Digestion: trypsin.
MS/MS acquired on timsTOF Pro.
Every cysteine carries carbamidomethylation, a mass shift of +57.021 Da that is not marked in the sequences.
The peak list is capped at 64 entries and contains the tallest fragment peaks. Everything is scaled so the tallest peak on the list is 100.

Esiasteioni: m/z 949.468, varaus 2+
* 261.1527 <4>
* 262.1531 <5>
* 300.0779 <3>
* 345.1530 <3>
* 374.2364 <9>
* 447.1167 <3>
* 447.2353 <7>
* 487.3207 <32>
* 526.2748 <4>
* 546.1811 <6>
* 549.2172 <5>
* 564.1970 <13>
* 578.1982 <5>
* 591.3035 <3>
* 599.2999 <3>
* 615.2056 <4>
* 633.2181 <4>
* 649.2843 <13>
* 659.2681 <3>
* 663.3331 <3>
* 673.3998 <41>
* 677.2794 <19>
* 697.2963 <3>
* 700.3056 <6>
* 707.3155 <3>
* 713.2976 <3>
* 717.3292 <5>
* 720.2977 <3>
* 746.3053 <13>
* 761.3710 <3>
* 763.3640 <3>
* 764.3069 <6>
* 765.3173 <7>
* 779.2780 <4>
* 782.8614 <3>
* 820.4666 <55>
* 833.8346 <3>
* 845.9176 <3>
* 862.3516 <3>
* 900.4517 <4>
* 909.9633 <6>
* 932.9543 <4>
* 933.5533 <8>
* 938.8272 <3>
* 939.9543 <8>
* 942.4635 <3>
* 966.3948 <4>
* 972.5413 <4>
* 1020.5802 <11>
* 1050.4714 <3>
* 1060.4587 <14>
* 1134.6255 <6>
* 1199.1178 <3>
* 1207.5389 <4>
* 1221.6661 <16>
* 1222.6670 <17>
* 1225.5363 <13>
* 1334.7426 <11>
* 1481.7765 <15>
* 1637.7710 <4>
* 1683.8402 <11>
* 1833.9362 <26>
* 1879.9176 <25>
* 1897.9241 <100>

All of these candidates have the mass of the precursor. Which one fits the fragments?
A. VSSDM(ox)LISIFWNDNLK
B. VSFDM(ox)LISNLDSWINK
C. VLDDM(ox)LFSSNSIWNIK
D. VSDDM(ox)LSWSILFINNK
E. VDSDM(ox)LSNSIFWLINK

The answer is E. Looking at matched b and y ions, we get 2 for A, 3 for B, 3 for C, 9 for D and 17 for E.

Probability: 99%
Marked peaks: 261.1527: y2+, 374.2364: y3+, 487.3207: y4+, 673.3998: y5+, 820.4666: y6+, 933.5533: y7+, 1020.5802: y8+, 1134.6255: y9+, 1221.6661: y10+, 1334.7426: y11+, 1481.7765: y12+, 1683.8402: y14+, 564.1970: b5+, 677.2794: b6+, 764.3069: b7+, 1225.5363: b11+, 1637.7710: b14+, 546.1811: b5-H2O+, 659.2681: b6-H2O+, 746.3053: b7-H2O+, 1060.4587: b10-H2O+, 1207.5389: b11-H2O+, 649.2843: a6+, 1897.9241: prec+, 447.2353: int. IFW, 1222.6670: y10+ isotope